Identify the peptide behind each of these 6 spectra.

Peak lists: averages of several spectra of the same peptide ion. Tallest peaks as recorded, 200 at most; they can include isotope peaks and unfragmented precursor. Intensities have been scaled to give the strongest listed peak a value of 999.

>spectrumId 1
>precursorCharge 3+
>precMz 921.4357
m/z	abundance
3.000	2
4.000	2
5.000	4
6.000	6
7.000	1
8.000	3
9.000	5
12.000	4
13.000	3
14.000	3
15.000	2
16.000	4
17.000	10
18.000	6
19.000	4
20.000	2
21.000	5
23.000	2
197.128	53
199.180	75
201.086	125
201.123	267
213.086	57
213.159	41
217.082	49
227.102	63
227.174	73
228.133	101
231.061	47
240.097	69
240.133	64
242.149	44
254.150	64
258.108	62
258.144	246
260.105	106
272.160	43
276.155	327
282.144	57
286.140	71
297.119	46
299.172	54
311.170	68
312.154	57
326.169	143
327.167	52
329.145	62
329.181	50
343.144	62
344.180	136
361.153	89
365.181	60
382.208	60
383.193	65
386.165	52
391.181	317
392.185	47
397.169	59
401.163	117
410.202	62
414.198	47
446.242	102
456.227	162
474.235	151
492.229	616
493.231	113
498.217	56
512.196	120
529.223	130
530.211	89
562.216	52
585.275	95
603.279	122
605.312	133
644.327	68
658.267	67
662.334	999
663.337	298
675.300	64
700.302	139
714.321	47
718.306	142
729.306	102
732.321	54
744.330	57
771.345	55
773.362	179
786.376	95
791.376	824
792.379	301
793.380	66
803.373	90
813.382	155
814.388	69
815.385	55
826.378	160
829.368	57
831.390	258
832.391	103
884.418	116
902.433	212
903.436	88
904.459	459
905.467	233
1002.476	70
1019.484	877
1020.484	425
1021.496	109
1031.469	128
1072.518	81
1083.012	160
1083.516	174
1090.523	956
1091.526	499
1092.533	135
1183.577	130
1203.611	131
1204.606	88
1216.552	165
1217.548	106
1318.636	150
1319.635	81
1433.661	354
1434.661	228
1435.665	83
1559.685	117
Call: VC(cam)TLEDLAEQGIDDLADIEGLTDEK
Match probability: 0.99
Modifications: carbamidomethylation on C2
Chemical formula: C115H188N28O48S
Fragment ions: 201.086 (internal-AE) | 217.082 (internal-TD) | 231.061 (internal-DD) | 240.097 (internal-EQ-H2O) | 254.150 (internal-GLT-H2O) | 258.108 (internal-EQ) | 258.144 (y2-H2O) | 260.105 (b2) | 272.160 (internal-GLT) | 276.155 (y2) | 286.140 (internal-GID) | 299.172 (internal-QGI) | 326.169 (internal-TLE-H2O) | 327.167 (internal-TLE-H2O 13C) | 329.145 (internal-AEQ) | 343.144 (b3-H2O) | 344.180 (internal-TLE) | 361.153 (b3) | 386.165 (internal-AEQG) | 391.181 (y3) | 392.185 (y3 13C) | 401.163 (internal-GIDD) | 414.198 (internal-QGID) | 446.242 (a4) | 456.227 (b4-H2O) | 474.235 (b4) | 492.229 (y4) | 493.231 (y4 13C) | 585.275 (b5-H2O) | 603.279 (b5) | 605.312 (y5) | 644.327 (y6-H2O) | 662.334 (y6) | 663.337 (y6 13C) | 700.302 (b6-H2O) | 718.306 (b6) | 773.362 (y7-H2O) | 791.376 (y7) | 792.379 (y7 13C) | 793.380 (y7 13C2) | 813.382 (b7-H2O) | 814.388 (b7-H2O 13C) | 815.385 (b7-H2O 13C2) | 831.390 (b7) | 832.391 (b7 13C) | 884.418 (b8-H2O) | 902.433 (b8) | 903.436 (b8 13C) | 904.459 (y8) | 905.467 (y8 13C) | 1019.484 (y9) | 1020.484 (y9 13C) | 1021.496 (y9 13C2) | 1031.469 (b9) | 1072.518 (y10-H2O) | 1090.523 (y10) | 1091.526 (y10 13C) | 1092.533 (y10 13C2) | 1203.611 (y11) | 1204.606 (y11 13C) | 1216.552 (b11) | 1217.548 (b11 13C) | 1318.636 (y12) | 1319.635 (y12 13C) | 1433.661 (y13) | 1434.661 (y13 13C) | 1435.665 (y13 13C2) | 1559.685 (b14)

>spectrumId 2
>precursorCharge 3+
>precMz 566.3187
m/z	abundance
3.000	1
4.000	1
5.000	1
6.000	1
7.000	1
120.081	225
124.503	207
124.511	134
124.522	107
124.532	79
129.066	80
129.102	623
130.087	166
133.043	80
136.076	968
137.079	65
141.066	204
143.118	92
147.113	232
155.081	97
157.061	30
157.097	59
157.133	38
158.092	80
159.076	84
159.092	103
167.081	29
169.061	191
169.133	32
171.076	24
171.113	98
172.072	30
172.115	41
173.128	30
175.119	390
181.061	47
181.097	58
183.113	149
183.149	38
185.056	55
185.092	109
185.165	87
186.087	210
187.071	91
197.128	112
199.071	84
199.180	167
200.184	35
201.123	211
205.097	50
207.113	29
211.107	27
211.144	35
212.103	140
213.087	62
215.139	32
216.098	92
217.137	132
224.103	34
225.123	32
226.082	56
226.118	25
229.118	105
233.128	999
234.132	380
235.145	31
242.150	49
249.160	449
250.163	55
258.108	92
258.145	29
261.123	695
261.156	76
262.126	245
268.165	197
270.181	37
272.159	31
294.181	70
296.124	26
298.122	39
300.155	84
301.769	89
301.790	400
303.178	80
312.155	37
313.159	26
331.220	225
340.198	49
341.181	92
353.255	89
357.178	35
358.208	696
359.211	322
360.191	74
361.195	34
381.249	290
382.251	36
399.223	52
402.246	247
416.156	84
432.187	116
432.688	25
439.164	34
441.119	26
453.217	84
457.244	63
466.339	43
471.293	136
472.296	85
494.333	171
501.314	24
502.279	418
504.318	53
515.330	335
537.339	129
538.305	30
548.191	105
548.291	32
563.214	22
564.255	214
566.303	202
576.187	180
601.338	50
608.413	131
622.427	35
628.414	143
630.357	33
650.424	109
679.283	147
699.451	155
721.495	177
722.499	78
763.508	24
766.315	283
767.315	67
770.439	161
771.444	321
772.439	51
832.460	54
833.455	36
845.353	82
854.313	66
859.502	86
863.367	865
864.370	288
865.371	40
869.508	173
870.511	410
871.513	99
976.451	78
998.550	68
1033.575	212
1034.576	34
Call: VKPGLLILPSDC(cam)TQR
Match probability: 0.99
Modifications: carbamidomethylation on C12
Chemical formula: C74H129N21O22S
Fragment ions: 133.043 (imm(C(cam))) | 158.092 (y1-NH3) | 175.119 (y1) | 183.113 (b4-NH3++) | 211.144 (b2-NH3) | 303.178 (y2) | 432.187 (y7++) | 432.688 (y7++ 13C) | 564.255 (y4) | 608.413 (b6) | 679.283 (y5) | 721.495 (b7) | 722.499 (b7 13C) | 766.315 (y6) | 767.315 (y6 13C) | 845.353 (y7-H2O) | 863.367 (y7) | 864.370 (y7 13C) | 865.371 (y7 13C2) | 976.451 (y8)

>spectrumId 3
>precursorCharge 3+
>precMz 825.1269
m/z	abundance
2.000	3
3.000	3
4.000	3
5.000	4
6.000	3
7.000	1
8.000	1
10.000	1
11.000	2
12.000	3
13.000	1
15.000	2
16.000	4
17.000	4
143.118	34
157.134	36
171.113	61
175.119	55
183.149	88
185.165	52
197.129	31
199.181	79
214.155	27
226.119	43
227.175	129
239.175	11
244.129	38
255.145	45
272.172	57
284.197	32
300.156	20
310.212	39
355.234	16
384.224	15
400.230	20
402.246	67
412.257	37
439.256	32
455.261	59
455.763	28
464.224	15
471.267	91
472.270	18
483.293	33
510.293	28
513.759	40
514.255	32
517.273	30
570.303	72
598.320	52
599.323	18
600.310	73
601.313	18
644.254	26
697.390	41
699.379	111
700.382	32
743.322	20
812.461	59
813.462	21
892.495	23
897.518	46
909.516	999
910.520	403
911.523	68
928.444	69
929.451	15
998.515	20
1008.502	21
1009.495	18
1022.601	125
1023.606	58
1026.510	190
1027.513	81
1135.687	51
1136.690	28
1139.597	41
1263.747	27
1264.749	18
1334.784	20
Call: VAIQADVDDVLAQLIPLVEAQPR
Match probability: 0.99
Modifications: none
Chemical formula: C110H185N29O35
Fragment ions: 143.118 (a2) | 171.113 (b2) | 175.119 (y1) | 199.181 (internal-LI-CO) | 226.119 (internal-QP) | 227.175 (internal-LI) | 255.145 (y2-NH3) | 272.172 (y2) | 284.197 (b3) | 300.156 (internal-VEA) | 310.212 (internal-PLV) | 355.234 (internal-QLI) | 384.224 (internal-AIQA) | 400.230 (y3) | 412.257 (b4) | 439.256 (internal-PLVE) | 455.261 (y8++) | 455.763 (y8++ 13C) | 471.267 (y4) | 472.270 (y4 13C) | 483.293 (b5) | 510.293 (internal-PLVEA) | 598.320 (b6) | 599.323 (b6 13C) | 600.310 (y5) | 601.313 (y5 13C) | 697.390 (b7) | 699.379 (y6) | 700.382 (y6 13C) | 812.461 (y7) | 813.462 (y7 13C) | 892.495 (y8-NH3) | 909.516 (y8) | 910.520 (y8 13C) | 911.523 (y8 13C2) | 998.515 (a10) | 1008.502 (b10-H2O) | 1009.495 (b10-H2O 13C) | 1022.601 (y9) | 1023.606 (y9 13C) | 1026.510 (b10) | 1027.513 (b10 13C) | 1135.687 (y10) | 1136.690 (y10 13C) | 1139.597 (b11) | 1263.747 (y11) | 1264.749 (y11 13C) | 1334.784 (y12)

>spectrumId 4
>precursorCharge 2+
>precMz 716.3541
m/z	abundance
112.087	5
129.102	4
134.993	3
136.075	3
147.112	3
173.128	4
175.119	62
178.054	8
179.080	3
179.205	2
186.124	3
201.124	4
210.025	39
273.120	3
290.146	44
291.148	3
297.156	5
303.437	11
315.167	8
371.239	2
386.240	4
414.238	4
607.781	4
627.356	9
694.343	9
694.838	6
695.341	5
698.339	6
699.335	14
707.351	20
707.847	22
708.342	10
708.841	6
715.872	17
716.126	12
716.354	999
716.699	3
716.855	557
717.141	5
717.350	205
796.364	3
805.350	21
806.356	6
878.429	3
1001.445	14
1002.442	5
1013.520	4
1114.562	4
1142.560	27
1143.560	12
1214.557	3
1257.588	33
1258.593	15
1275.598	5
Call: VTNVGRPSMAEDR
Match probability: 0.99
Modifications: none
Chemical formula: C57H98N20O21S
Fragment ions: 112.087 (imm(R-NH3)) | 173.128 (a2) | 175.119 (y1) | 201.124 (b2) | 273.120 (y2-NH3) | 290.146 (y2) | 291.148 (y2 13C) | 297.156 (b3-H2O) | 315.167 (b3) | 386.240 (a4) | 414.238 (b4) | 607.781 (y11-NH3++) | 627.356 (b6) | 707.351 (p-H2O++) | 707.847 (p-NH3++) | 708.342 (p-NH3++ 13C) | 708.841 (p-NH3++ 13C2) | 716.354 (p++) | 716.855 (p++ 13C) | 717.350 (p++ 13C2) | 805.350 (y7) | 806.356 (y7 13C) | 1001.445 (y9-NH3) | 1002.442 (y9-NH3 13C) | 1013.520 (b10) | 1114.562 (a11) | 1142.560 (b11) | 1143.560 (b11 13C) | 1214.557 (y11-NH3) | 1257.588 (b12) | 1258.593 (b12 13C)

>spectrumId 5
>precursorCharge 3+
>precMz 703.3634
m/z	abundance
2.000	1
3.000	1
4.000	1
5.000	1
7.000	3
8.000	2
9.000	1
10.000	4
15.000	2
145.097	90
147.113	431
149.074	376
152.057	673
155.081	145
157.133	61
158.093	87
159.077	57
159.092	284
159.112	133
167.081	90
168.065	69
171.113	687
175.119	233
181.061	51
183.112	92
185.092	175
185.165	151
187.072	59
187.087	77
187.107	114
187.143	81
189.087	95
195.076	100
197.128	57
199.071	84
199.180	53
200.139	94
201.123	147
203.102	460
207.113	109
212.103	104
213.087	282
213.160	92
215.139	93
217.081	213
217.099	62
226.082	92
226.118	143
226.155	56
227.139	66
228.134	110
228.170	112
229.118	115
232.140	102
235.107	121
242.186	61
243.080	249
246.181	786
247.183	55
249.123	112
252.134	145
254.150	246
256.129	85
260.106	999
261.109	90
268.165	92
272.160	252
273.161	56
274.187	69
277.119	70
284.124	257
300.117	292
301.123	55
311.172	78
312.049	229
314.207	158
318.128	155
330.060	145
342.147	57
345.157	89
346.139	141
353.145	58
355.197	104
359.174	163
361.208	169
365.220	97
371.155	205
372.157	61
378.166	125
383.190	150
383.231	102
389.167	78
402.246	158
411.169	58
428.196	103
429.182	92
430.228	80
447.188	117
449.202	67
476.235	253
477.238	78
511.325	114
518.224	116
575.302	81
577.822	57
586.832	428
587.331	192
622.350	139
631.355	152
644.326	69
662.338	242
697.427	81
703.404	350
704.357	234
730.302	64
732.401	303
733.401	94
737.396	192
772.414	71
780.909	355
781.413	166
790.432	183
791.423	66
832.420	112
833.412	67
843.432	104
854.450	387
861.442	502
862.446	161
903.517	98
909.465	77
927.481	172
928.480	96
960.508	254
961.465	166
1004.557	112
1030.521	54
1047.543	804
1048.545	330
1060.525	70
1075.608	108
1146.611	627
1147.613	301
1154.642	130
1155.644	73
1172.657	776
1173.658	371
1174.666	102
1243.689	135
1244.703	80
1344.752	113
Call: VATEFSETAPATLKSVN(deam)DVK
Match probability: 0.99
Modifications: deamidation on N17
Chemical formula: C92H150N22O34
Fragment ions: 147.113 (y1) | 171.113 (b2) | 228.170 (y2-H2O) | 246.181 (y2) | 247.183 (y2 13C) | 254.150 (b3-H2O) | 272.160 (b3) | 273.161 (b3 13C) | 300.117 (internal-SET-H2O) | 301.123 (internal-SET-H2O 13C) | 318.128 (internal-SET) | 361.208 (y3) | 378.166 (internal-TEF) | 383.190 (b4-H2O) | 383.231 (internal-PATL) | 389.167 (internal-SETA) | 430.228 (internal-KSVN(deam)) | 449.202 (internal-ATEF) | 476.235 (y4) | 477.238 (y4 13C) | 511.325 (internal-PATLK) | 575.302 (y5) | 577.822 (y11-H2O++) | 586.832 (y11++) | 587.331 (y11++ 13C) | 622.350 (y12++) | 644.326 (y6-H2O) | 662.338 (y6) | 737.396 (y14++) | 772.414 (y7-H2O) | 780.909 (y15++) | 781.413 (y15++ 13C) | 790.432 (y7) | 791.423 (y7 13C) | 854.450 (y16++) | 903.517 (y8) | 1004.557 (y9) | 1075.608 (y10) | 1154.642 (y11-H2O) | 1155.644 (y11-H2O 13C) | 1172.657 (y11) | 1173.658 (y11 13C) | 1174.666 (y11 13C2) | 1243.689 (y12) | 1244.703 (y12 13C) | 1344.752 (y13)

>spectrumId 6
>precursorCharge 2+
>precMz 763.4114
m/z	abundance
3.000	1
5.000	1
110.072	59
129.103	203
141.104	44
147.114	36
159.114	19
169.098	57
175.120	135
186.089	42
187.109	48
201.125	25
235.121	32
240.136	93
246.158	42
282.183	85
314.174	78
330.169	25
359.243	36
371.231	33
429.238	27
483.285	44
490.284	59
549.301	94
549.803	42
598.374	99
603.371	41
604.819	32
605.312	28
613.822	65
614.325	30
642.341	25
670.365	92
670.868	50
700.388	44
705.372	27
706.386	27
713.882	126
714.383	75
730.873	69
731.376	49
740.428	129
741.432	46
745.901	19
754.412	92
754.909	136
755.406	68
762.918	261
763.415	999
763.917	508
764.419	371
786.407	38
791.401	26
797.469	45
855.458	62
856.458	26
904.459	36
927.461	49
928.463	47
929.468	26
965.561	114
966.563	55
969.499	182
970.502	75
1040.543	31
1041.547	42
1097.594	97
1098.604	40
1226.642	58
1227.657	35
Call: VSLEKNDHLMLAR
Match probability: 0.99
Modifications: none
Chemical formula: C65H112N20O20S
Fragment ions: 110.072 (imm(H)) | 159.114 (a2) | 169.098 (b2-H2O) | 175.120 (y1) | 187.109 (b2) | 201.125 (internal-SL) | 246.158 (y2) | 282.183 (b3-H2O) | 330.169 (internal-SLE) | 359.243 (y3) | 371.231 (internal-LEK) | 429.238 (b4) | 490.284 (y4) | 549.301 (y9++) | 549.803 (y9++ 13C) | 603.371 (y5) | 604.819 (y10-H2O++) | 605.312 (y10-NH3++) | 613.822 (y10++) | 614.325 (y10++ 13C) | 670.365 (y11++) | 670.868 (y11++ 13C) | 705.372 (y12-NH3++) | 713.882 (y12++) | 714.383 (y12++ 13C) | 740.428 (y6) | 741.432 (y6 13C) | 754.412 (p-H2O++) | 754.909 (p-NH3++) | 755.406 (p-NH3++ 13C) | 763.415 (p++) | 763.917 (p++ 13C) | 764.419 (p++ 13C2) | 786.407 (b7) | 855.458 (y7) | 856.458 (y7 13C) | 969.499 (y8) | 970.502 (y8 13C) | 1097.594 (y9) | 1098.604 (y9 13C) | 1226.642 (y10) | 1227.657 (y10 13C)

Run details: The material is from Escherichia coli. Ions fragmented via HCD.